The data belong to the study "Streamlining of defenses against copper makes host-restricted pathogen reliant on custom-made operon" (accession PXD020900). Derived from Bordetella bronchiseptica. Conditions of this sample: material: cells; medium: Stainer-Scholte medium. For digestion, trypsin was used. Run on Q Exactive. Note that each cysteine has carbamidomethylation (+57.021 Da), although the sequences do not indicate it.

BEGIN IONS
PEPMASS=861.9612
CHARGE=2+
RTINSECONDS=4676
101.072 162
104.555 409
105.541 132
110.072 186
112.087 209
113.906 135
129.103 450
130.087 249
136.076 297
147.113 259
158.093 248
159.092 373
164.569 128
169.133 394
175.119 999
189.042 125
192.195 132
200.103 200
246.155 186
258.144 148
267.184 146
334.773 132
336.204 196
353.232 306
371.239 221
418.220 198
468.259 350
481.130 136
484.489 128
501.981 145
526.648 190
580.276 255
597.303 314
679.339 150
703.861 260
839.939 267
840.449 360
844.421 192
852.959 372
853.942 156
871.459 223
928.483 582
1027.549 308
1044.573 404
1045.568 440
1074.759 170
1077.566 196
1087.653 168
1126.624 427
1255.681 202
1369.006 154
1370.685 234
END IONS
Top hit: PVRDEVVGPAGPTTATR
Match probability: 99%
Calculated mass: 1721.9060 Da
Bond coverage: 8 of 16
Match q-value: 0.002
Protein match: Fumarate hydratase class I (L490_3902, A0ABR4RAP3)
Species: Bordetella bronchiseptica
Ions assigned: 112.087 Imm-R-NH3, 158.093 y1-NH3, 169.133 a2, 175.119 y1, 336.204 b3-NH3, 353.232 b3, 418.220 b8-NH3++, 468.259 b4, 580.276 b5-NH3, 597.303 b5, 679.339 b6-NH3, 852.959 precursor-H2O++, 871.459 y9, 928.483 y10, 1027.549 y11, 1077.566 b11, 1126.624 y12, 1255.681 y13, 1370.685 y14